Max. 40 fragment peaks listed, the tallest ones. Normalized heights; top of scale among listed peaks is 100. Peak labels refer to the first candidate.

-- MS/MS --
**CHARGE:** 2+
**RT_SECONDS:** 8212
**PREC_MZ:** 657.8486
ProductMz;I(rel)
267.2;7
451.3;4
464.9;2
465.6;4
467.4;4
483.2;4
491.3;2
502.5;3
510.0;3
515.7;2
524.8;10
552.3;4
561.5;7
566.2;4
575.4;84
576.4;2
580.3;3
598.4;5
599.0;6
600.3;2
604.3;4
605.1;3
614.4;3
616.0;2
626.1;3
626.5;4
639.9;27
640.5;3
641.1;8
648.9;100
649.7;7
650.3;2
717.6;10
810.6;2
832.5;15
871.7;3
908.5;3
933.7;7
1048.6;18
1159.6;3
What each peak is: 267.2 [y2 +TF], 483.2 [y4 +TD], 598.4 [y5 +D], 491.3 [b1 +(+304.21)-W], 604.3 [b2 +I], 717.6 [b3 +L], 832.5 [b4 +D], 933.7 [b5 +T], 1048.6 [b6 +D], 580.3 [y5-H2O], 648.9 [prec-H2O++]
Top hit: (+304.21)-WILDTDTF
Confidence: 99%
Competing matches: n/a
Monoisotopic mass: 1313.6828 Da | Mass error: -0.1 ppm | Matched intensity: 45% | Organism: Mus musculus

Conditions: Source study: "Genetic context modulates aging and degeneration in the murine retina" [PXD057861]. Sample organism: Mus musculus. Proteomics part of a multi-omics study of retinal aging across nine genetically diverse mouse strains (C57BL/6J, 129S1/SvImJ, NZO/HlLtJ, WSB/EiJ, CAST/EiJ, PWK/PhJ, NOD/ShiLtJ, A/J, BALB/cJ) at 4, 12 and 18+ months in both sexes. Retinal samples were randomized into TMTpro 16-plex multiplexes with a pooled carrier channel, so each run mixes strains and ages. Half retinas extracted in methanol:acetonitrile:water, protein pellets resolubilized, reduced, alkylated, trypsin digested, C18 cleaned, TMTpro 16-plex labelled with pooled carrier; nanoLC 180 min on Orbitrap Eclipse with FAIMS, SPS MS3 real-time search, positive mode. Sample conditions: material: retina; mixed conditions: nine mouse strains at 4, 12 and 18 months, both sexes, plus pooled carrier channel. The digestion used trypsin. For these measurements the instrument was Orbitrap Eclipse and fragmentation was done by CID. The fragment scans are low resolution (about ±0.5 m/z).